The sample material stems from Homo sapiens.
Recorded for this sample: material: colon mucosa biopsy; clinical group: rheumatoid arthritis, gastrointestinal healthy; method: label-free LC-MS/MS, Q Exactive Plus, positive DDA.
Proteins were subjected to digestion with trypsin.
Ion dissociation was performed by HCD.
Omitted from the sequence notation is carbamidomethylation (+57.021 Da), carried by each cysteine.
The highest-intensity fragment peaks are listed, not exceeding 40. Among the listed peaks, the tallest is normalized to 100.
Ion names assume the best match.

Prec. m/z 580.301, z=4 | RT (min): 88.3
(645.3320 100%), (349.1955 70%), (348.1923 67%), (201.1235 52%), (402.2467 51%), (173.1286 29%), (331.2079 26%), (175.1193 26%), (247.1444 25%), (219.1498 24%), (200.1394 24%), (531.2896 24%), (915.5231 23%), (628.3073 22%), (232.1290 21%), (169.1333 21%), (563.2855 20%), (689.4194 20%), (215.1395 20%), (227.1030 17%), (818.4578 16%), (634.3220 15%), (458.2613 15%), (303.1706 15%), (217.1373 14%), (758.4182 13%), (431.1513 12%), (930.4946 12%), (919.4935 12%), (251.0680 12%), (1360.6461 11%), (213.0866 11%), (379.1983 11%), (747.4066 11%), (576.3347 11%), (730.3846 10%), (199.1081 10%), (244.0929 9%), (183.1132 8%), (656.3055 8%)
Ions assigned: 175.1193: y1 +R; 331.2079: y3 +GV; 402.2467: y4 +A; 531.2896: y5 +E; 645.3320: y6 +N; 758.4182: y7 +I; 200.1394: b2 +AK; 628.3073: y6-NH3; 183.1132: b2-NH3; 431.1513: internal SNND
Match: AKPDFKELTVSNNDINEAGVR via the M+1 peak, probability 0.80 / AKPDFKELTVSN(deam)NDINEAGVR, probability 0.05
Protein: Ribonuclease inhibitor (RNH1, P13489)
Location: 168-188